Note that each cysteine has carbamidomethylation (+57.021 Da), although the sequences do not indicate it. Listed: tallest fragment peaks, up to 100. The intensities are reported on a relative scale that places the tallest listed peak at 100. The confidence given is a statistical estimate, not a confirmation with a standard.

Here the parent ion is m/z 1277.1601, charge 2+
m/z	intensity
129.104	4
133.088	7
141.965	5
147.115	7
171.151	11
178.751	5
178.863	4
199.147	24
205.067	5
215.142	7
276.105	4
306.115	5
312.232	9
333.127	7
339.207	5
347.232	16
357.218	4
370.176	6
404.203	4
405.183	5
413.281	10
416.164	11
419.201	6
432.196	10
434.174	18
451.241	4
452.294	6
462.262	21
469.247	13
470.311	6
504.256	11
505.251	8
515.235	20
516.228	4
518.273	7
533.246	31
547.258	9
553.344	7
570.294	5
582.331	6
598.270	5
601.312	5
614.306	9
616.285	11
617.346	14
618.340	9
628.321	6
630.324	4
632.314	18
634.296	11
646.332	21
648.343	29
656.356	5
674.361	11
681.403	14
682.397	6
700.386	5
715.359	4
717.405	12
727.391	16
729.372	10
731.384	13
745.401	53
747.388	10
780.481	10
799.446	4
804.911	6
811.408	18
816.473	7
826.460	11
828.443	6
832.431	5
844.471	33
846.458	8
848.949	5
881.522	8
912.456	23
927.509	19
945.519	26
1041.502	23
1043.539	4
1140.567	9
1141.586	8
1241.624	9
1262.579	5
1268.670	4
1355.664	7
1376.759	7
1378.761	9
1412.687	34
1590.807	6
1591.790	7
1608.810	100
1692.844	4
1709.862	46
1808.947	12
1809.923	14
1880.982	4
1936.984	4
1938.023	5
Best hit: VVITGM[Oxidation]GAVTPVGNTVETYWDSLK (prob. 0.90)
Modifications: oxidation on M6
Theoretical neutral mass: 2552.2832 Da
Precursor mass error: +8.8 ppm
Source protein: 3-oxoacyl-[acyl-carrier-protein] synthase 2 (fabF, A0AAW9K1L4)
Order not shown by the fragments: G5-M6, P11-V12, S22-L23
Matched peaks: 147.115 [y1], 347.232 [y3], 462.262 [y4], 648.343 [y5], 811.408 [y6], 912.456 [y7], 1041.502 [y8], 1140.567 [y9], 1241.624 [y10], 1355.664 [y11], 1412.687 [y12], 1608.810 [y14], 804.911 [y14(2+)], 1709.862 [y15], 1936.984 [y18], 199.147 [b2], 312.232 [b3], 413.281 [b4], 617.346 [b6], 674.361 [b7], 745.401 [b8], 844.471 [b9], 945.519 [b10], 129.104 [y1-18], 1590.807 [y14-18], 1591.790 [y14-17], 1692.844 [y15-17], 452.294 [b5-18], 553.344 [b6-64], 656.356 [b7-18], 681.403 [b8-64], 727.391 [b8-18], 826.460 [b9-18], 881.522 [b10-64], 927.509 [b10-18], 171.151 [a2], 717.405 [a8], 816.473 [a9], 205.067 [int. GM[Oxidation]], 215.142 [int. IT], 276.105 [int. M[Oxidation]GA], 306.115 [int. TGM[Oxidation]], 333.127 [int. GM[Oxidation]GA], 419.201 [int. ITGM[Oxidation]], 469.247 [int. PVGNT]

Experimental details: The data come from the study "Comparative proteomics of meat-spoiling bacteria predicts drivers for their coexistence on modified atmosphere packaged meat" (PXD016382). Sample conditions: material: bacterial cells; medium: meat simulation medium; time: exponential growth phase. Proteolysis: trypsin. Instrument: Q Exactive HF-X (fragmentation by HCD).